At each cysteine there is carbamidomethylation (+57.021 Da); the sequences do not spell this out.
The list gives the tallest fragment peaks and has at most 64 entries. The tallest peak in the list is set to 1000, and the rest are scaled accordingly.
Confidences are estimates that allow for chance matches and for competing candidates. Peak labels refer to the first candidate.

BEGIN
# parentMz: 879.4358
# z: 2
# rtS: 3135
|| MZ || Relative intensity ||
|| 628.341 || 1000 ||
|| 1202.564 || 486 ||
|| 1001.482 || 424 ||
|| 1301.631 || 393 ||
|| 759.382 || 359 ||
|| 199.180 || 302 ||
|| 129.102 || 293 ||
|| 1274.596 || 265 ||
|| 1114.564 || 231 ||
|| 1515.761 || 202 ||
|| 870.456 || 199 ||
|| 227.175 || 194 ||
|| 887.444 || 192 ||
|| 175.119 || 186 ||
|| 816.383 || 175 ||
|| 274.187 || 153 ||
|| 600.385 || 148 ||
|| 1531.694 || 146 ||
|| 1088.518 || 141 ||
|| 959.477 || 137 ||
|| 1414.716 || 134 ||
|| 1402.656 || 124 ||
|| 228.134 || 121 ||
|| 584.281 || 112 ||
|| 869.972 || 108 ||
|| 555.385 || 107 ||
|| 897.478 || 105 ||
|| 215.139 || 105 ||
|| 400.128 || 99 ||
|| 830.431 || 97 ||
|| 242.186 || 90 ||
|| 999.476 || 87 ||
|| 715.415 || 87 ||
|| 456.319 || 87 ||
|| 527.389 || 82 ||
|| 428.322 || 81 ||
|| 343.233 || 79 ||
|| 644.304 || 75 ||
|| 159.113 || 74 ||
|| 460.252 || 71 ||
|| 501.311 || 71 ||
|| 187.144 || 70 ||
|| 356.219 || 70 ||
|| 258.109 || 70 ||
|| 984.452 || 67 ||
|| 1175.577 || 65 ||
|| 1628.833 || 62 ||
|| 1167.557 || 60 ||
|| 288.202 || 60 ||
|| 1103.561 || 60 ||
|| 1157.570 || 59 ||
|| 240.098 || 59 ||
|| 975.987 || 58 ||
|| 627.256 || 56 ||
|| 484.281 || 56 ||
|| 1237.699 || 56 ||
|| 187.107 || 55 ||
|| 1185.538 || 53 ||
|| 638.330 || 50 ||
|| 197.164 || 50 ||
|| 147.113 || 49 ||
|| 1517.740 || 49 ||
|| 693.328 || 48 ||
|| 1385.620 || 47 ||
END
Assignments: 175.12 y1; 274.19 y2; 460.25 y4; 628.34 y6; 759.38 y7; 887.44 y8; 1001.48 y9; 1114.56 y10; 1274.60 y11; 1402.66 y12; 1531.69 y13; 227.18 b2; 356.22 b3; 484.28 b4; 644.30 b5; 984.45 y9-NH3; 1385.62 y12-NH3; 199.18 a2; 228.13 internal LN; 240.10 internal EQ-H2O; 258.11 internal EQ
Proposed peptides:
- IIEQCLNQMPAGEVR | 0.99
Error: -1.7 ppm
Precursor neutral mass: 1756.857 Da
Order not shown by the fragments: P10-A11, G12-E13
Another precursor seems to contribute: KLTIVNEEDDVNVIR [z=2] - 242.19 b2; 288.20 y2; 343.23 b3; 456.32 b4; 501.31 y4; 555.39 b5; 600.39 y5; 830.43 y7; 959.48 y8; 1088.52 y9; 1157.57 b10; 1202.56 y10; 1301.63 y11; 1414.72 y12; 1515.76 y13

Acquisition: In terms of species, the sample is from Nasonia vitripennis. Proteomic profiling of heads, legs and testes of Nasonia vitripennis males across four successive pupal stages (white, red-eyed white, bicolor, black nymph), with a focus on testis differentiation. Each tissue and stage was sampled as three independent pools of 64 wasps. Proteins were cut into peptides with trypsin. Spectra from Q Exactive HF.